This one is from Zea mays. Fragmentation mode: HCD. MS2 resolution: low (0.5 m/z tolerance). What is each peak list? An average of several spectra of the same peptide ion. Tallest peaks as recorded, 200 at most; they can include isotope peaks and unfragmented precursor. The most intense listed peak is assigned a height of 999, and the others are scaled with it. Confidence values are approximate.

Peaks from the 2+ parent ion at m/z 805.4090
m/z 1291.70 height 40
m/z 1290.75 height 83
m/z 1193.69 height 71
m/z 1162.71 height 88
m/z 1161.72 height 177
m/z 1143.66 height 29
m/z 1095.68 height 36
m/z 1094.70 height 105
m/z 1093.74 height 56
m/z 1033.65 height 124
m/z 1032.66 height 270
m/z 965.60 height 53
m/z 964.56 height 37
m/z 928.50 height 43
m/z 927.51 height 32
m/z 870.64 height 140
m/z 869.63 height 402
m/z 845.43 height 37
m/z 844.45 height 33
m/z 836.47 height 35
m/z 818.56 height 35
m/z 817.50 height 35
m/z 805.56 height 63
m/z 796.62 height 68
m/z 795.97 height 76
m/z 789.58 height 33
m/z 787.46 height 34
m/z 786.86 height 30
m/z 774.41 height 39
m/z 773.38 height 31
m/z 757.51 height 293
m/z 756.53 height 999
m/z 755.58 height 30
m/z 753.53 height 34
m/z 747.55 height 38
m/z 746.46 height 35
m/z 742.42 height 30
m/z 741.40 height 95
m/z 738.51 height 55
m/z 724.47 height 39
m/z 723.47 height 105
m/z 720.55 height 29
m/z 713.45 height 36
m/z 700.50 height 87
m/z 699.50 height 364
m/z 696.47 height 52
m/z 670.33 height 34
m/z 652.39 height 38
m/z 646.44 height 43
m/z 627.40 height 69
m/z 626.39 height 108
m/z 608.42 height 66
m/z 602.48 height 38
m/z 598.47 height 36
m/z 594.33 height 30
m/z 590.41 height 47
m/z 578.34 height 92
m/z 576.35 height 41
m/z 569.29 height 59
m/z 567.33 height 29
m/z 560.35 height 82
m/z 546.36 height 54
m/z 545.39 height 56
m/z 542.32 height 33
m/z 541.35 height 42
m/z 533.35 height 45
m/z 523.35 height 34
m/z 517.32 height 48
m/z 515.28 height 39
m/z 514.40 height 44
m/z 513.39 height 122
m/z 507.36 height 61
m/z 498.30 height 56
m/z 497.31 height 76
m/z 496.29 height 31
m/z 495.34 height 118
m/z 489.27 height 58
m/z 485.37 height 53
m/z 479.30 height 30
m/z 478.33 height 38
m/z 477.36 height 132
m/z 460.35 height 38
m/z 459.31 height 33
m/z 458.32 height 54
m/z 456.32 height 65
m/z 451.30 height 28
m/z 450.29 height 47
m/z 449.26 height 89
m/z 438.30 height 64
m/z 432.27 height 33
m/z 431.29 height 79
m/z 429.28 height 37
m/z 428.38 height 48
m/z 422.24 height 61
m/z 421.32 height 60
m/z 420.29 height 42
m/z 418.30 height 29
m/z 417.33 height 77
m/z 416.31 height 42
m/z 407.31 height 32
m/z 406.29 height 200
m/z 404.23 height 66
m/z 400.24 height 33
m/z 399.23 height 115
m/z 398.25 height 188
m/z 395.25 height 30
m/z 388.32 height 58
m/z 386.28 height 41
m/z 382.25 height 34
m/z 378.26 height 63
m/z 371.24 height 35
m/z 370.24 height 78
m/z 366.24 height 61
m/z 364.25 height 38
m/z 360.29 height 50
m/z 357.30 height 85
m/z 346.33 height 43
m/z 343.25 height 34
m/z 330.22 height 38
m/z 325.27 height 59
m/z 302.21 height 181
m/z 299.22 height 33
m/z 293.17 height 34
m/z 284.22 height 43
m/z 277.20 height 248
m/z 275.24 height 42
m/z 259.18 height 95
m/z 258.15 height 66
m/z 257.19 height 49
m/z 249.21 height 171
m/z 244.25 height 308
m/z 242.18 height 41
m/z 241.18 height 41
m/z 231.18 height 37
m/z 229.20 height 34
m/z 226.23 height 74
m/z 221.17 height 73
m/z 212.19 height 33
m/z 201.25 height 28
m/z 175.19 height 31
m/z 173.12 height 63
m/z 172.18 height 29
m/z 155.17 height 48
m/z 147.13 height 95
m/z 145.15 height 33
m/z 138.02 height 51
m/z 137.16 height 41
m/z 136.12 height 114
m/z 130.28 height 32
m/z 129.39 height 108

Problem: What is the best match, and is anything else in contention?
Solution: ATFEEYIGPGSTLPK
Posterior probability: 0.99
Other contenders: -

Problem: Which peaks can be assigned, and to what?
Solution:
y8: 756.53
y9: 869.63
y7: 699.50
y2: 244.25
y8 13C: 757.51
y10: 1032.66
b3-H2O: 302.21
y11: 1161.72
y9 13C: 870.64
y10 13C: 1033.65
imm(Y): 136.12
b6-H2O: 723.47
y1: 147.13
b6: 741.40
b5: 578.34
b4: 449.26
y11 13C: 1162.71
y7 13C: 700.50
y3: 357.30
y12: 1290.75
b5-H2O: 560.35
b4-H2O: 431.29
y2-H2O: 226.23
b2: 173.12
a4: 421.32
y5: 545.39
y8-H2O: 738.51
y4: 458.32
b2-H2O: 155.17
y12 13C: 1291.70
b6-H2O 13C: 724.47
y6: 602.48
a6: 713.45
b7-H2O: 836.47
a2: 145.15
b6 13C: 742.42
y11-H2O: 1143.66

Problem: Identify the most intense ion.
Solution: Ion y8 is the peak at m/z 756.53: the last 8 residues (GPGSTLPK), charge 1+.

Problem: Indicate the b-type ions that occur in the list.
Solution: b2, b4, b5 and b6.

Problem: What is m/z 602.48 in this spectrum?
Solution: Ion: y6. m/z: 602.48. Corresponds to the last 6 residues (GSTLPK), charge 1+.

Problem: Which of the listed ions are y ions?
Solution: y1, y2, y3, y4, y5, y6, y7, y8, y9, y10, y11 and y12.